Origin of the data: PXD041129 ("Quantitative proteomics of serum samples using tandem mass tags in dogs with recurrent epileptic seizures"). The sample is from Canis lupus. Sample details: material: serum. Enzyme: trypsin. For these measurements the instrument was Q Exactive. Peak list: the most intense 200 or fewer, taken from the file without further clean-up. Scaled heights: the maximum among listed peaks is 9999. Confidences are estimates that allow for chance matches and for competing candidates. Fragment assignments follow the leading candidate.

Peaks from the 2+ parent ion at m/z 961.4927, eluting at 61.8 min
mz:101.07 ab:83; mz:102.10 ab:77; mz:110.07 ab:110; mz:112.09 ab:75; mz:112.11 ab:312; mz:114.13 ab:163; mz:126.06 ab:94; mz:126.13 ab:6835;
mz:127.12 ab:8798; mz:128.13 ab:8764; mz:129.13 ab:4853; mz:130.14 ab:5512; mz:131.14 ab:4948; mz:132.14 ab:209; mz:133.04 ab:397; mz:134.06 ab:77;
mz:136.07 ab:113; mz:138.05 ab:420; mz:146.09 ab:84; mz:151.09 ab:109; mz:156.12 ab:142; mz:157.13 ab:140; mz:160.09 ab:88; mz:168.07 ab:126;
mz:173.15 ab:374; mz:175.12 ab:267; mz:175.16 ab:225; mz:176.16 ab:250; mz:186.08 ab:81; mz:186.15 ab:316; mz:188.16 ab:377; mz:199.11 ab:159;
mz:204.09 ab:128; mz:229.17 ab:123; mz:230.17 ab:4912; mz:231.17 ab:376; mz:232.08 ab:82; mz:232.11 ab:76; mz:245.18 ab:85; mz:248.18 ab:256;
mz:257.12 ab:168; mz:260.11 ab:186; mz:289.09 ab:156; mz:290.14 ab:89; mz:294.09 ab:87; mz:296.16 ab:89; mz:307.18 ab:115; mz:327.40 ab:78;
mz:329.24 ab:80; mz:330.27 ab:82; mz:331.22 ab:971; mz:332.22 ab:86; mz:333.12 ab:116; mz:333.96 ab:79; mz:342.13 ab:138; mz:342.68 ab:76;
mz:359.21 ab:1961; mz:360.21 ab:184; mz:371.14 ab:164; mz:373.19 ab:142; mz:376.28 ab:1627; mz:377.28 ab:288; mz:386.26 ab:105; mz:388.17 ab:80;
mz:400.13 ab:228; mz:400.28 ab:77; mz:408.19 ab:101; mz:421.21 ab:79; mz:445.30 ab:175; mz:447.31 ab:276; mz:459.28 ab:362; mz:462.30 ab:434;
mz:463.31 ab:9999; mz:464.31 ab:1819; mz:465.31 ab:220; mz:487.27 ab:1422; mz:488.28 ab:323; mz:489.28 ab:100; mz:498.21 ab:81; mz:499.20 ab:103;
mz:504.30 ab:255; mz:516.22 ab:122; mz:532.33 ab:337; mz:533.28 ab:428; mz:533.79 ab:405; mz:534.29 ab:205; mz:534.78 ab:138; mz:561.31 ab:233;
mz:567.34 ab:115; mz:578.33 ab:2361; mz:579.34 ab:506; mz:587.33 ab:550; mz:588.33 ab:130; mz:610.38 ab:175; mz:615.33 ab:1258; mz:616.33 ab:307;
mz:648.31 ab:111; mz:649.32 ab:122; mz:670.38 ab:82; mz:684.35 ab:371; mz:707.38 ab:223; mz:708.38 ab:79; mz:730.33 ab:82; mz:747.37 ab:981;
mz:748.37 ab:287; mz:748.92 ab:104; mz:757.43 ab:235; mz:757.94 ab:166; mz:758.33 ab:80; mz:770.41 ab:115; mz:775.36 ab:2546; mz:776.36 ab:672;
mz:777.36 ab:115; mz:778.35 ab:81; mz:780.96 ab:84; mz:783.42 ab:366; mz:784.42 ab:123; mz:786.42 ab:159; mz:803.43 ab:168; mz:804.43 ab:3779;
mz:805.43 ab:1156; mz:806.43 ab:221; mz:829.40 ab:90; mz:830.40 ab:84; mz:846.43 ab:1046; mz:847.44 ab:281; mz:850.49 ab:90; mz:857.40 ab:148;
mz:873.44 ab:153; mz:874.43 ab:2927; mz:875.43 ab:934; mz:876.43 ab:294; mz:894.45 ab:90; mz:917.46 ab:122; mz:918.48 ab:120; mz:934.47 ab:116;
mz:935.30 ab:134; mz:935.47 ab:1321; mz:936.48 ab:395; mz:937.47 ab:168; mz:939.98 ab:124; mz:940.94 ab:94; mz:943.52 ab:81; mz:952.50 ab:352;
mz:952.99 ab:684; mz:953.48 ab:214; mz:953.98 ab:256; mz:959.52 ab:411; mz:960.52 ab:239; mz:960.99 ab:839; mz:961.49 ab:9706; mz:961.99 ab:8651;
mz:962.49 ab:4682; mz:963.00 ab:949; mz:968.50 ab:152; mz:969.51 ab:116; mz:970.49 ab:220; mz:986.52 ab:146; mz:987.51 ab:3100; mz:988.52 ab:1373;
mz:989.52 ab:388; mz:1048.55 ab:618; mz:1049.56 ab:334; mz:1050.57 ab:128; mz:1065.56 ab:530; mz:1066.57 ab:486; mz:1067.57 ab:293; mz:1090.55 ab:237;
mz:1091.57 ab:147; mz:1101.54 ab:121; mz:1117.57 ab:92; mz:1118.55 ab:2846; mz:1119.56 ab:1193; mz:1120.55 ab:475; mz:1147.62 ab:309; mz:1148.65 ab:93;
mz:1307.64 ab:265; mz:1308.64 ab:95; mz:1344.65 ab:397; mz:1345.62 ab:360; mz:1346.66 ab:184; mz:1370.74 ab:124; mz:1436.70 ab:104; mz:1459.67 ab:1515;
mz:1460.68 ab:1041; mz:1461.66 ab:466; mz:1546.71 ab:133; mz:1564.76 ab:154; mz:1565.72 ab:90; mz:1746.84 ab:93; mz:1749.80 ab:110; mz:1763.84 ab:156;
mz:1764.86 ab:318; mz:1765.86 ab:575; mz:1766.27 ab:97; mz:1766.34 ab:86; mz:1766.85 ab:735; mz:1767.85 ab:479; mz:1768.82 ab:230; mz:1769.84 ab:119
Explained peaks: [(376.28, "y1"), (463.31, "y2"), (578.33, "y3"), (707.38, "y4"), (804.43, "y5"), (935.47, "y6"), (1048.55, "y7"), (1147.62, "y8"), (359.21, "b1"), (487.27, "b2"), (615.33, "b3"), (775.36, "b4"), (874.43, "b5"), (987.51, "b6"), (1118.55, "b7"), (1344.65, "b9"), (1459.67, "b10"), (1546.71, "b11"), (445.30, "y2-H2O"), (561.31, "y3-NH3"), (786.42, "y5-H2O"), (917.46, "y6-H2O"), (758.33, "b4-NH3"), (857.40, "b5-NH3"), (970.49, "b6-NH3"), (1101.54, "b7-NH3"), (331.22, "a1"), (459.28, "a2"), (587.33, "a3"), (747.37, "a4"), (846.43, "a5"), (959.52, "a6"), (952.99, "precursor-NH3++"), (961.49, "precursor++"), (232.11, "internal-C(cam)V-CO"), (257.12, "internal-QQ"), (260.11, "internal-C(cam)V"), (289.09, "internal-QC(cam)"), (342.13, "internal-PEN(deam)"), (373.19, "internal-C(cam)VI"), (388.17, "internal-QC(cam)V"), (516.22, "internal-QQC(cam)V"), (101.07, "immonium Q"), (133.04, "immonium C(cam)"), (230.17, "cleaved tag"), (126.13, "reporter ion"), (127.12, "reporter ion"), (128.13, "reporter ion"), (129.13, "reporter ion"), (130.14, "reporter ion"), (131.14, "reporter ion"), (132.14, "reporter ion isotope"), (231.17, "cleaved tag isotope"), (332.22, "a1 isotope"), (360.21, "b1 isotope"), (377.28, "y1 isotope"), (464.31, "y2 isotope"), (465.31, "y2 2nd isotope"), (488.28, "b2 isotope"), (489.28, "b2 2nd isotope"), (579.34, "y3 isotope"), (588.33, "a3 isotope"), (616.33, "b3 isotope"), (708.38, "y4 isotope"), (748.37, "a4 isotope"), (776.36, "b4 isotope"), (777.36, "b4 2nd isotope"), (805.43, "y5 isotope"), (806.43, "y5 2nd isotope"), (847.44, "a5 isotope"), (875.43, "b5 isotope"), (876.43, "b5 2nd isotope"), (936.48, "y6 isotope"), (937.47, "y6 2nd isotope"), (960.52, "a6 isotope"), (961.99, "precursor++ isotope"), (962.49, "precursor++ 2nd isotope"), (963.00, "precursor++ 3rd isotope"), (988.52, "b6 isotope"), (989.52, "b6 2nd isotope"), (1049.56, "y7 isotope"), (1050.57, "y7 2nd isotope"), (1119.56, "b7 isotope"), (1120.55, "b7 2nd isotope"), (1460.68, "b10 isotope")]
Peptide: (tmt)-EQQC(cam)VIMPEN(deam)SK(tmt), probability 99%
Elemental formula: C75[13C]8H138N18[15N]2O27S2; Error: +0.9 ppm; Explained intensity: 86%; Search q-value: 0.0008; Organism: Canis lupus